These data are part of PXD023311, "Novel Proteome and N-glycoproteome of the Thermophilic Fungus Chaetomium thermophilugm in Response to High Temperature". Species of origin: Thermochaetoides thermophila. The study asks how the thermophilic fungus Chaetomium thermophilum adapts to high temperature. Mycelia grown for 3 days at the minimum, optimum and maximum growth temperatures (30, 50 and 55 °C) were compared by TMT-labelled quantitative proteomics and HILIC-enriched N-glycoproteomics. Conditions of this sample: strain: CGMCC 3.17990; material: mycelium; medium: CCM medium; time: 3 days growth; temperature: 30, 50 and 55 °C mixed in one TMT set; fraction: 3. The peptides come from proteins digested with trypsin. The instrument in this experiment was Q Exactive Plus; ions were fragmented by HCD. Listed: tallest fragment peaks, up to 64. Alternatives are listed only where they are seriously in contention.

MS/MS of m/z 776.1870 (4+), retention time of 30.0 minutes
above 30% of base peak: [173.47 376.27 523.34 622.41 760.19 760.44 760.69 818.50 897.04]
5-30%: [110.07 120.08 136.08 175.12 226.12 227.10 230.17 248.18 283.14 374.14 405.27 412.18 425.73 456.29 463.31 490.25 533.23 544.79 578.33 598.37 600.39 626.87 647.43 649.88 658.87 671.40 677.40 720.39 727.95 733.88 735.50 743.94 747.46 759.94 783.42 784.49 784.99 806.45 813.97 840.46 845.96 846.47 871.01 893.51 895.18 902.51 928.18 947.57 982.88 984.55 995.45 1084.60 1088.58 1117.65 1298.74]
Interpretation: (tmt)-LM(ox)K(tmt)EPQDFLNLPPLLEGC(cam)K(tmt)R
P(correct): 60%
Other candidates: another sequence or form (40%)
Measured neutral mass: 3100.719 Da
Assigned peaks:
mz,ion
120.08,Imm-F
175.12,y1
230.17,cleaved tag
649.88,y9^2
658.87,b7^2
760.19,precursor-CH4SO^4
760.44,precursor-CH4SO^4 iso1
760.69,precursor-CH4SO^4 iso2
845.96,b10^2
846.47,b10^2 iso1
893.51,y13^2
902.51,b11^2
1298.74,y9